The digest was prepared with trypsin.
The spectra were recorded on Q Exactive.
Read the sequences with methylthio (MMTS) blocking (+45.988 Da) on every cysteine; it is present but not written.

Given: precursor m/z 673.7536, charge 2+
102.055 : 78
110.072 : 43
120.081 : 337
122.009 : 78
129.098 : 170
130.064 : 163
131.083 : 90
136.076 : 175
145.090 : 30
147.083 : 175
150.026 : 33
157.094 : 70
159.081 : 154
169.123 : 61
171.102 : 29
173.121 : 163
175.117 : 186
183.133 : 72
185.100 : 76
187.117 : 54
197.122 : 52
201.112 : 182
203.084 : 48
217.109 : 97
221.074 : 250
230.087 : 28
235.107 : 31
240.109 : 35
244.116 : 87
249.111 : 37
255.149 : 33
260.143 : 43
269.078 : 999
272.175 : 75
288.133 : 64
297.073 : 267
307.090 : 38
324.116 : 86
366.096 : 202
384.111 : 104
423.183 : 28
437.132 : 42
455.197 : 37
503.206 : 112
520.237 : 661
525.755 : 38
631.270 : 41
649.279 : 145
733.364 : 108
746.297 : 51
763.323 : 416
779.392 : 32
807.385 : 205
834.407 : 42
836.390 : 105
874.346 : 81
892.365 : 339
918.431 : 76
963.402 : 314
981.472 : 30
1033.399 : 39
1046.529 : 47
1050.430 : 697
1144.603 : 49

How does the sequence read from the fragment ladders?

A precursor at m/z 673.7536 with charge 2+ means a neutral mass of 1345.493 Da.

Starting from water plus a proton (19.018), the y series reads from the C-terminus:
y1 175.117: +156.099 = R
y2 324.116: +148.999 = C(+45.99)
y3 423.183: +99.067 = V
y4 520.237: +97.054 = P
y5 649.279: +129.042 = E
y6 763.323: +114.044 = N
y7 892.365: +129.042 = E
y8 963.402: +71.037 = A
y9 1050.430: +87.028 = S
What remains between the final y ion and the whole peptide (MH+)? 296.07 = a gap consistent with C(+45.99) + F

What the steps support is [gap 296.07]SAENEPVCR; they leave the rest open.

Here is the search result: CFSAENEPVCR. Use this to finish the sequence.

C[+45.9877]F weighs 296.065, for the gap of 296.07.
Peptide mass: 1345.492 Da (calculated).

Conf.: 0.99
Explained peaks: 102.055 = imm(E), 120.081 = imm(F), 122.009 = a1, 175.117 = y1, 235.107 = int(FS), 269.078 = a2, 297.073 = b2, 307.090 = y2-17, 324.116 = y2, 366.096 = b3-18, 423.183 = y3, 437.132 = b4-18, 503.206 = y4-17, 520.237 = y4, 631.270 = y5-18, 649.279 = y5, 746.297 = y6-17, 763.323 = y6, 874.346 = y7-18, 892.365 = y7, 963.402 = y8, 1033.399 = y9-17, 1050.430 = y9